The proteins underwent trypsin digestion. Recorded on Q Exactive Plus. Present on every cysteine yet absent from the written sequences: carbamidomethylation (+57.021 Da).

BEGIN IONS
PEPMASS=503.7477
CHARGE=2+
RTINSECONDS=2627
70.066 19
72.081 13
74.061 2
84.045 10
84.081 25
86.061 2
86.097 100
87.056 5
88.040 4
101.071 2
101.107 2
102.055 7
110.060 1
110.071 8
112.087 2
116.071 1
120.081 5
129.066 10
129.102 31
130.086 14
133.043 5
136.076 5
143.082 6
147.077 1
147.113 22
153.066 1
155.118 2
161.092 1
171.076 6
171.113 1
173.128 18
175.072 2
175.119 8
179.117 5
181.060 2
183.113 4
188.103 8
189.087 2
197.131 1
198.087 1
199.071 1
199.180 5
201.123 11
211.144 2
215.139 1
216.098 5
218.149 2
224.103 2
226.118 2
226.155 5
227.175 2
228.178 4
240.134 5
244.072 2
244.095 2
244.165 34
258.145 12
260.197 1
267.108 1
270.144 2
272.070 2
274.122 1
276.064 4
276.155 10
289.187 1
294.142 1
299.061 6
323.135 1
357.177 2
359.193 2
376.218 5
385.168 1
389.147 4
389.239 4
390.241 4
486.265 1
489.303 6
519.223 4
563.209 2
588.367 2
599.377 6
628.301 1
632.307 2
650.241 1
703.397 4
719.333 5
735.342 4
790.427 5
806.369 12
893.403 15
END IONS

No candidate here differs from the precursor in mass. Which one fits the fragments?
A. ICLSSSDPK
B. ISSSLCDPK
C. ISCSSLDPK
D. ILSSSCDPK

Final answer: B, ISSSLCDPK. Matched b and y ions per candidate: 5 for A, 9 for B, 6 for C and 6 for D.

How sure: high
Assignments:
imm(P)	70.066
imm(K-NH3)	84.081
imm(L/I)	86.097
imm(D)	88.040
imm(K)	101.107
y1-H2O	129.102
y1-NH3	130.086
imm(C(cam))	133.043
int(SS-CO)	147.077
y1	147.113
a2	173.128
int(SS)	175.072
b2-H2O	183.113
b2	201.123
y2-H2O	226.155
y2	244.165
b3-H2O	270.144
int(LC)	274.122
int(CD)	276.064
b4-H2O	357.177
y3	359.193
int(LCD)	389.147
y4	519.223
y5	632.307
y6	719.333
y7	806.369
y8	893.403